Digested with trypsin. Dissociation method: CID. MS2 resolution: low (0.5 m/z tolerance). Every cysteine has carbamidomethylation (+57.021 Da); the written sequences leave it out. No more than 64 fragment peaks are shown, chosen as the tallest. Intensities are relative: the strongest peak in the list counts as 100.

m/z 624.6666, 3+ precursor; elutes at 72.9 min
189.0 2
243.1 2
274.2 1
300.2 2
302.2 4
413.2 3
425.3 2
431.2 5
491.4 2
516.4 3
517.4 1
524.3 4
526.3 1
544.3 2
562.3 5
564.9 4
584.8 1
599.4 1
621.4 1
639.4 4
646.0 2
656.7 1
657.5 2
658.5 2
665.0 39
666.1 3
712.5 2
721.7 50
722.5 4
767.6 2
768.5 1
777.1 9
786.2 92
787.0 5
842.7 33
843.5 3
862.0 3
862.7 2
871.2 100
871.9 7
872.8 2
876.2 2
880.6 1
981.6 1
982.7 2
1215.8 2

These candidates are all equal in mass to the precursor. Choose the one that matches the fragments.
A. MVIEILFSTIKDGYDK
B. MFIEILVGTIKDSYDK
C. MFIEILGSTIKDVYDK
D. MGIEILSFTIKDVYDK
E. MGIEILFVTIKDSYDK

Final answer: D, MGIEILSFTIKDVYDK.

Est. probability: 99%
Identified fragments: 524.3 = y4+; 981.6 = y8+; 564.9 = y9++; 665.0 = y11++; 721.7 = y12++; 786.2 = y13++; 842.7 = y14++; 562.3 = y14+++; 871.2 = y15++; 302.2 = b3+; 431.2 = b4+; 544.3 = b5+; 712.5 = y12-H2O++; 777.1 = y13-H2O++; 862.0 = y15-H2O++; 413.2 = b4-H2O+; 516.4 = a5+